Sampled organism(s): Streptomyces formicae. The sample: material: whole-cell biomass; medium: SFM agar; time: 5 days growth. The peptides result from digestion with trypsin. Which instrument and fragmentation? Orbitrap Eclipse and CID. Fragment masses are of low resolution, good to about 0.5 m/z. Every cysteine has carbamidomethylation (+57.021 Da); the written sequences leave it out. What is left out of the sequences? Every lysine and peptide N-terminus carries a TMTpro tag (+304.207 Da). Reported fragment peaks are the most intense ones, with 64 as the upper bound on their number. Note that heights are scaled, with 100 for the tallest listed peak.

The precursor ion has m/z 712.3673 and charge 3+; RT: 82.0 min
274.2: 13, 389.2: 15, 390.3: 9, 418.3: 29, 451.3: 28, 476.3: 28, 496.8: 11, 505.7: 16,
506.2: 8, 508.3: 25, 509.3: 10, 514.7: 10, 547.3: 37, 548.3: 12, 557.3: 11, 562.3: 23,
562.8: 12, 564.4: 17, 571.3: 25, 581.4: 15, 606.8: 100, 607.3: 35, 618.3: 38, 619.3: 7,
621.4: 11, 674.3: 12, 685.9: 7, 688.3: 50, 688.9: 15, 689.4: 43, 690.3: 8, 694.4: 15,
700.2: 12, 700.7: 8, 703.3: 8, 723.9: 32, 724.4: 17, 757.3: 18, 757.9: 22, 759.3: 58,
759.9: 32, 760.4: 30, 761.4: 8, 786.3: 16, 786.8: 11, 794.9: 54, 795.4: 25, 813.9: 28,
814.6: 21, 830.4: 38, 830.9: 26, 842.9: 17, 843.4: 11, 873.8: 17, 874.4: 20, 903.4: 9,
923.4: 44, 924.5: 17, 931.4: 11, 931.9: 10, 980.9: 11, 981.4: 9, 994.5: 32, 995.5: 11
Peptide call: HDPWSTLAYAAAASDVR
Assignment confidence: near certain
Lower-ranked matches: none close
Modified residues: only the fixed ones
Theoretical neutral mass: 2134.0768 Da
Intensity explained: 51%
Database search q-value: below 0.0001
Observed mass: 2134.080 Da
Assigned peaks:
y(2): 274.2
y(3): 389.2
y(4): 476.3
y(5): 547.3
y(5) 13C: 548.3
b(2): 557.3
b(7)++: 571.3
b(8)++: 606.8
y(6): 618.3
y(6) 13C: 619.3
b(9)++: 688.3
y(7): 689.4
y(7) 13C: 690.3
b(10)++: 723.9
b(11)++: 759.3
b(12)++: 794.9
b(13)++: 830.4
b(14)++: 874.4
y(9): 923.4
y(9) 13C: 924.5
b(15)++: 931.4
y(10): 994.5
y(10) 13C: 995.5